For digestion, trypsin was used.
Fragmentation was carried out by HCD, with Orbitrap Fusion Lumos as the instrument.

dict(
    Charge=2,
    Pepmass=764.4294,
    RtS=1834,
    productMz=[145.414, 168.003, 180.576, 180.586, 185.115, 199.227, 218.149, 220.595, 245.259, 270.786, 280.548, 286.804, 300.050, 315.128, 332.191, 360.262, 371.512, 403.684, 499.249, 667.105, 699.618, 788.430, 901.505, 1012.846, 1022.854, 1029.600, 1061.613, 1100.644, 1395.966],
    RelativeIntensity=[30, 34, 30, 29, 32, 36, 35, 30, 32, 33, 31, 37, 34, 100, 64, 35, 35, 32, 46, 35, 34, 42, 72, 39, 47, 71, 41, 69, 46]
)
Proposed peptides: {"GDAALAKGSDLLGIAR": "90%"}
PTMs: none
Chemical formula: C65H114N20O22
Theoretical neutral mass: 1526.8417 Da
Precursor error: +1.7 ppm
Explained intensity: 29%
Bonds covered: 4 of 15
Measured neutral mass: 1526.844 Da
Order not shown by the fragments: G1-A4, G8-R16
What each peak is: 315.128 is b4, 499.249 is b6, 901.505 is y9, 1029.600 is y10, 1100.644 is y11